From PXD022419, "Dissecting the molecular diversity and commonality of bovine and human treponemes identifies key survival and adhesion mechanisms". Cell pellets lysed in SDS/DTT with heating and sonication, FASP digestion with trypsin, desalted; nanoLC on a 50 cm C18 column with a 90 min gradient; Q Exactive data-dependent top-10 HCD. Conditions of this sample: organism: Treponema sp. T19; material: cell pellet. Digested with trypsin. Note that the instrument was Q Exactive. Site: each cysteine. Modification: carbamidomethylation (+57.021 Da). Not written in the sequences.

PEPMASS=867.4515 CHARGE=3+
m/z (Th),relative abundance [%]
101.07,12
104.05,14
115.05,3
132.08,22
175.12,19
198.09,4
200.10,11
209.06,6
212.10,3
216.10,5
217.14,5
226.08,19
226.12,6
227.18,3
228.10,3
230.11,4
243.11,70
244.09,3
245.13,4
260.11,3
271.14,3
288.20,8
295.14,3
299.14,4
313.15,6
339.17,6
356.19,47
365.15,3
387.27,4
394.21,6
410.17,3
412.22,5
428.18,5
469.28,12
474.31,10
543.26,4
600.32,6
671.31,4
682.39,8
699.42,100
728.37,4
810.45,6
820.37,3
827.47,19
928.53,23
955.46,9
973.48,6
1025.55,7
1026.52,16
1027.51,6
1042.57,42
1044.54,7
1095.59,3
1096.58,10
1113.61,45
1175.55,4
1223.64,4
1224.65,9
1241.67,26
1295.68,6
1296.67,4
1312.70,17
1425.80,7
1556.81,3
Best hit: NQILMQSGTAMLAQANTQPQSVIR - confident, 99%
Modified residues: none | Molecular formula: C108H186N34O36S2 | Bond coverage: 19 of 23 | Neutral mass: 2599.333 Da
Ion assignments: 104.05 imm(M) | 175.12 y1 | 198.09 internal-QS-H2O | 200.10 internal-AQ | 212.10 internal-TQ-H2O | 216.10 internal-QS | 217.14 internal-LM-CO | 226.08 b2-NH3 | 226.12 internal-QP | 227.18 internal-IL | 230.11 internal-TQ | 243.11 b2 | 245.13 internal-LM | 260.11 internal-MQ | 271.14 internal-AQA | 288.20 y2 | 295.14 internal-PQS-H2O | 313.15 internal-PQS | 339.17 b3-NH3 | 356.19 b3 | 387.27 y3 | 412.22 internal-PQSV | 469.28 b4 | 474.31 y4 | 600.32 b5 | 682.39 y6-NH3 | 699.42 y6 | 728.37 b6 | 810.45 y7-NH3 | 827.47 y7 | 928.53 y8 | 955.46 b9-H2O | 973.48 b9 | 1025.55 y9-NH3 | 1026.52 b10-H2O | 1042.57 y9 | 1095.59 y10-H2O | 1096.58 y10-NH3 | 1113.61 y10 | 1175.55 b11 | 1223.64 y11-H2O | 1224.65 y11-NH3 | 1241.67 y11 | 1295.68 y12-NH3 | 1312.70 y12 | 1425.80 y13 | 1556.81 y14